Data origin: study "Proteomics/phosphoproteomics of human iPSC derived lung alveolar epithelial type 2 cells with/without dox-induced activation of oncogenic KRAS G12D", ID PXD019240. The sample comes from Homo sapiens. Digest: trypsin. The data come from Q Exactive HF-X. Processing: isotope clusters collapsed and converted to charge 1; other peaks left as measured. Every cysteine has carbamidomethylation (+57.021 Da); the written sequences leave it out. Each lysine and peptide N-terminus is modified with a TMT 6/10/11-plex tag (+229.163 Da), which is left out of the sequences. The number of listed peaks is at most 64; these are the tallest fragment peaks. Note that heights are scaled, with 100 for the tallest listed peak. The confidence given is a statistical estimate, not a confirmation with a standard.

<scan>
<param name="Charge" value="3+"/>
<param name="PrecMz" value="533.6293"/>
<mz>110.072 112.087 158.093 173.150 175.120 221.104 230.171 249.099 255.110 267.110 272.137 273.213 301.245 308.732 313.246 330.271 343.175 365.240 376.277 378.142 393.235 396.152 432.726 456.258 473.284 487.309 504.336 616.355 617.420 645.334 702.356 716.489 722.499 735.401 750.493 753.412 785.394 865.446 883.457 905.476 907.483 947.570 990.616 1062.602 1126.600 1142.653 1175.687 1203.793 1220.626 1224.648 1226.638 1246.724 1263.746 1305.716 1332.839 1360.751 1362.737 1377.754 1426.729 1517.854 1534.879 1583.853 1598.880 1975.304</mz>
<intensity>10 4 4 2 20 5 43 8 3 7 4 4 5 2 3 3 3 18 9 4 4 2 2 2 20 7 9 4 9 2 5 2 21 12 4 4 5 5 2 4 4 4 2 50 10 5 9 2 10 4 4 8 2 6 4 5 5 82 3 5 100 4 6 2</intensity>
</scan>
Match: YKM(ox)GGDIANR, probability 0.99
Modified residues: oxidation on M3
Molecular formula: C63[13C]8H117N17[15N]2O20S
Explained intensity: 40%
Bonds covered: 6 of 9
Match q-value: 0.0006
Organism: Homo sapiens
Precursor neutral mass: 1597.866 Da
Peak annotations: 112.087: imm. R-NH3, 158.093: y1-NH3, 175.120: y1, 230.171: intact tag, 272.137: y2-NH3, 343.175: y3-NH3, 365.240: a1, 393.235: b1, 456.258: y4-NH3, 473.284: y4, 645.334: y6, 702.356: y7, 722.499: a2, 750.493: b2, 785.394: y8-CH4SO, 947.570: b5-CH4SO, 1062.602: b6-CH4SO, 1126.600: b6, 1142.653: y9-CH4SO, 1175.687: b7-CH4SO, 1246.724: b8-CH4SO, 1598.880: precursor